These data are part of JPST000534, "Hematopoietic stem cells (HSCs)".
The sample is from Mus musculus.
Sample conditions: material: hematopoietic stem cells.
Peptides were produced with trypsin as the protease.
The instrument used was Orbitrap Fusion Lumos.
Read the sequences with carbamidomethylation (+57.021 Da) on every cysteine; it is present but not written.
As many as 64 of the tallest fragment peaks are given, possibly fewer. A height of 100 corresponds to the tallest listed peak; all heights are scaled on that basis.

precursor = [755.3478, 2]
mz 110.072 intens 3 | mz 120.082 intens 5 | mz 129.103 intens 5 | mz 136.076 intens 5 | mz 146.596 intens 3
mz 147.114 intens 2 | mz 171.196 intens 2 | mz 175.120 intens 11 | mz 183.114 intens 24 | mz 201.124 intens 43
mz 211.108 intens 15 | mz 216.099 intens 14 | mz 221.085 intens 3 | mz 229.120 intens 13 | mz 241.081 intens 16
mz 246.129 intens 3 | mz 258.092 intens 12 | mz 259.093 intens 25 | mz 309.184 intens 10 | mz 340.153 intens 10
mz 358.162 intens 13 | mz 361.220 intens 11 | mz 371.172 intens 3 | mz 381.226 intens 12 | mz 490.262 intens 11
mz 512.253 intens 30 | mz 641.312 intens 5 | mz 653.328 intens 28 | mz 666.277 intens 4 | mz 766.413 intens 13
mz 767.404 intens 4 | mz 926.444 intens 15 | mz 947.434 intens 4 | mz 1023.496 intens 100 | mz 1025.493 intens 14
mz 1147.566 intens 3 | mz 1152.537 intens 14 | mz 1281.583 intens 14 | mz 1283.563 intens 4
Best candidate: EVEEPCIYESVR [99%]
Molecular formula: C64H100N16O24S; Calculated mass: 1508.6817 Da; Precursor mass error: -0.4 ppm; Bonds covered: 9 of 11; Protein match: Dual adapter for phosphotyrosine and 3-phosphotyrosine and 3-phosphoinositide (Dapp1, Q9QXT1); Position in protein: 132-143; Taxon: Mus musculus; Observed mass: 1508.681 Da; Residues the ladder does not order: E1-V2, S10-V11
Fragment ions: 1023.50 = y8; 201.12 = a2; 512.25 = y8++; 653.33 = y5; 259.09 = int EE; 241.08 = int EE-H2O; 211.11 = b2-H2O; 926.44 = y7; 1281.58 = y10; 1152.54 = y9; 229.12 = b2; 766.41 = y6; 358.16 = b3; 258.09 = int PC; 490.26 = y4; 361.22 = y3; 175.12 = y1; 340.15 = b3-H2O; 136.08 = Y immonium